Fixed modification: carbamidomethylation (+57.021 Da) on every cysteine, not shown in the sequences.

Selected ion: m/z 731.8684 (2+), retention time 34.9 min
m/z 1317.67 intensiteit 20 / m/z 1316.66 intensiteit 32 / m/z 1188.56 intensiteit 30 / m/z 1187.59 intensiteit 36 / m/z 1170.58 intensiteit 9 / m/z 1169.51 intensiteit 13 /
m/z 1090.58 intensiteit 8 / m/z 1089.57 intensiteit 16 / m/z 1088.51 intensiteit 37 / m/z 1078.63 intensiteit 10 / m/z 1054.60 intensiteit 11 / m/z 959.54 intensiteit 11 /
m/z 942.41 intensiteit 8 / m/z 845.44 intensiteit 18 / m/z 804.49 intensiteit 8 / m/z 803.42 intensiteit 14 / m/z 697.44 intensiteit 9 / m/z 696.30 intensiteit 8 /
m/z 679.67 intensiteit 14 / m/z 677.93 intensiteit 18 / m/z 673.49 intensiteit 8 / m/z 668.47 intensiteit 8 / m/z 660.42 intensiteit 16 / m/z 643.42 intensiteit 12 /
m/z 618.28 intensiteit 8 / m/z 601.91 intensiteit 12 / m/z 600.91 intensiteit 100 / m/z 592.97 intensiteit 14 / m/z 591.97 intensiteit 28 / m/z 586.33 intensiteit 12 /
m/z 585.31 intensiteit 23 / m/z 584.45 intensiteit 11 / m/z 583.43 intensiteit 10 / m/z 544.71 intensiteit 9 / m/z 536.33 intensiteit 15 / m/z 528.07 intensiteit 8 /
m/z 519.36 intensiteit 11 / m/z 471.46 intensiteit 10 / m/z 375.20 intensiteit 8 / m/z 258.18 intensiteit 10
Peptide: FDQLRGQNEVEK, probability 0.99
Theoretical neutral mass: 1461.7212 Da; Mass error: +0.7 ppm; Share of listed intensity explained: 68%; Backbone bonds with an ion: 6 of 11; Taxon: Mesomycoplasma hyopneumoniae; Measured neutral mass: 1461.722 Da; Residues whose order the peaks leave open: F1-D2, Q3-R5, G6-Q7, N8-E9
Ions assigned: 375.20 y3 | 618.28 y5 | 803.42 y7 | 600.91 y10++ | 660.42 b5 | 845.44 b7 | 1088.51 b9 | 1187.59 b10 | 1316.66 b11 | 258.18 y2-H2O | 1054.60 y9-H2O | 528.07 y9-H2O++ | 591.97 y10-H2O++ | 643.42 b5-NH3 | 1169.51 b10-H2O | 471.46 y8-H2O++ or b8-H2O++ | 942.41 b8-NH3 or y8-NH3 | 959.54 y8 or b8 | 804.49 y7 isotope | 1089.57 b9 isotope | 1188.56 b10 isotope | 1317.67 b11 isotope

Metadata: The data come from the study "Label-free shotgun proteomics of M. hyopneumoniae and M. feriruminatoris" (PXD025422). The study covers Mesomycoplasma hyopneumoniae 232 and Mycoplasma feriruminatoris. Sample conditions: strain: 232; material: cells; medium: Hayflick medium without glucose with 0.5% sodium pyruvate; time: 48 h growth. The proteins were cleaved with trypsin. The spectra come from LTQ Orbitrap Velos, and fragmentation was by CID. Fragment m/z values are accurate only to about 0.5.